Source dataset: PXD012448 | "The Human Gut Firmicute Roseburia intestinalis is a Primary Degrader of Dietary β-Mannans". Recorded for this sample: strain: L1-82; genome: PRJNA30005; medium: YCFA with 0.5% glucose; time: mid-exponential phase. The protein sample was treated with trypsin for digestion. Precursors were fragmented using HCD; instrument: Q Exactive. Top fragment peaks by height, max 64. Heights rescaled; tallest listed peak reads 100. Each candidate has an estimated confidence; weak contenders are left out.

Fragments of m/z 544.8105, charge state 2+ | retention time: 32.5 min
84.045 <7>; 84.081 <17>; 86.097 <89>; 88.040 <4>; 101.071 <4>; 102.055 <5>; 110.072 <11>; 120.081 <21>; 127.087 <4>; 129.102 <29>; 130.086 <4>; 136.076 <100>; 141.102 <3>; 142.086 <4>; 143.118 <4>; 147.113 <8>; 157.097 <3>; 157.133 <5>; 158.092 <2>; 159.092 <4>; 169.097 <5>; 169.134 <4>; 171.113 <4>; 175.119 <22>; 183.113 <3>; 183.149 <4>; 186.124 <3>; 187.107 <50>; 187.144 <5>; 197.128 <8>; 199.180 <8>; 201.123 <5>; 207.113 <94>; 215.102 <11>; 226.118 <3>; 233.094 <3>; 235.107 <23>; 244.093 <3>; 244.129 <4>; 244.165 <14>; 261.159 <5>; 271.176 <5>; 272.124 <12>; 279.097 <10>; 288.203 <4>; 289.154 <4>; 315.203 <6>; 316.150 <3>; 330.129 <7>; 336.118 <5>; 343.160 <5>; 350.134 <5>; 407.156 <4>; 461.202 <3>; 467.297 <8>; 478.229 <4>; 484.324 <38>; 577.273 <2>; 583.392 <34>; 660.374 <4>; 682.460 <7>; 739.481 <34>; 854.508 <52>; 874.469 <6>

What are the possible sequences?
  AYDGVVPVLR 0.99

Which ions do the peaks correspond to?
86.097 -> imm L/I; 88.040 -> imm D; 129.102 -> int GV-CO; 136.076 -> imm Y; 157.097 -> int GV; 158.092 -> y1-NH3; 169.134 -> int VP-CO; 175.119 -> y1; 197.128 -> int VP; 207.113 -> a2; 235.107 -> b2; 271.176 -> y2-NH3; 272.124 -> int DGV; 279.097 -> int YD; 288.203 -> y2; 336.118 -> int YDG; 350.134 -> b3; 407.156 -> b4; 467.297 -> y4-NH3; 484.324 -> y4; 583.392 -> y5; 682.460 -> y6; 739.481 -> y7; 854.508 -> y8